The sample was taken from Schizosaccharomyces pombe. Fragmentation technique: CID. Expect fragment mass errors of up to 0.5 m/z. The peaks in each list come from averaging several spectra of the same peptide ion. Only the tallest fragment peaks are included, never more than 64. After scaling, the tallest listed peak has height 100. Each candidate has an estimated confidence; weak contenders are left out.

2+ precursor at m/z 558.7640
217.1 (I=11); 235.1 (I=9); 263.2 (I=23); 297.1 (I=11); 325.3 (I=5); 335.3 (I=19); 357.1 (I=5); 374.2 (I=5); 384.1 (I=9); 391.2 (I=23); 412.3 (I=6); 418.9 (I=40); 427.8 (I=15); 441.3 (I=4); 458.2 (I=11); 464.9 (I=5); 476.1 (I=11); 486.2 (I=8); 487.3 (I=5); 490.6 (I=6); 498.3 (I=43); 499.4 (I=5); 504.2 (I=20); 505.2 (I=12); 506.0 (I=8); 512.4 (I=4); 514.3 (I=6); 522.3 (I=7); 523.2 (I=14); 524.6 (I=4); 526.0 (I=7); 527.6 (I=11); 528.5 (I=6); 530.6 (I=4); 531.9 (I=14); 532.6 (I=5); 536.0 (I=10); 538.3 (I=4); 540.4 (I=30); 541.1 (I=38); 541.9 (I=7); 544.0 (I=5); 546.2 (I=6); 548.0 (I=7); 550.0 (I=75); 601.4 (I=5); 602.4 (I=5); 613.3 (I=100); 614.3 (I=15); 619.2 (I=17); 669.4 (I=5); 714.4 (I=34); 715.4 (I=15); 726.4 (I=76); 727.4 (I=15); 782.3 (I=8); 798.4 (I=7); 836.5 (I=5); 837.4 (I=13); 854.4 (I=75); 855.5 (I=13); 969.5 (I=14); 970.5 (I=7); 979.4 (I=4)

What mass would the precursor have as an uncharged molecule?
First m/z − 1.00728, then × 2: 1115.513 Da.

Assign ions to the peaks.
235.1 a2
263.2 b2
335.3 y3
374.2 b3-NH3
391.2 b3
418.9 y7-H2O^2
427.8 y7^2
486.2 b4-H2O
498.3 y4
499.4 y4 iso1
504.2 b4
550.0 parent-H2O^2
601.4 b5-H2O
613.3 y5
614.3 y5 iso1
619.2 b5
726.4 y6
727.4 y6 iso1
782.3 b6
836.5 y7-H2O
837.4 y7-NH3
854.4 y7
855.5 y7 iso1
969.5 y8

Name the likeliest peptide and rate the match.
1. FDQIDYSTK (almost certain)